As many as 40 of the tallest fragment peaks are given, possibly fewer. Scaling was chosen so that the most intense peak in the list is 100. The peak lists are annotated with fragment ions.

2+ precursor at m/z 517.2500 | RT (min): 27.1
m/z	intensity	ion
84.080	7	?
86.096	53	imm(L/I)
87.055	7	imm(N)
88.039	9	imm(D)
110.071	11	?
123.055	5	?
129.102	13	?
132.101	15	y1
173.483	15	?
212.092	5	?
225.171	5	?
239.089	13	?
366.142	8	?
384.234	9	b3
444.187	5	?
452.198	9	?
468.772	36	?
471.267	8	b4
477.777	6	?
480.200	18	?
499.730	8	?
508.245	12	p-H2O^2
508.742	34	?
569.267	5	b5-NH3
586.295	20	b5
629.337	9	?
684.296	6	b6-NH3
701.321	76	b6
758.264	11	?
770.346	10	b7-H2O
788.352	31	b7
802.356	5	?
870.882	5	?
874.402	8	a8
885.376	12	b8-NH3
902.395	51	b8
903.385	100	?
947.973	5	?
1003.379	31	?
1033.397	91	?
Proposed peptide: RINSDDSNL (very high, 99%)
PTMs: none | Formula: C40H68N14O18 | Mass error: +1.8 ppm | Matched intensity: 42% | Cleavages seen: 6 of 8 | Taxon: Homo sapiens | Precursor neutral mass: 1032.485 Da

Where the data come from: The material is from Homo sapiens. The sample: run type: fraction series; strain: SK-N-MC expressing HLA-A*02:01; material: cells; health: Ewing sarcoma; treatment: untreated; extract: HLA class I peptides (bb7.2 immunoprecipitation); fraction: 10. Prep note: protease digestion skipped. Data were collected on Orbitrap Fusion.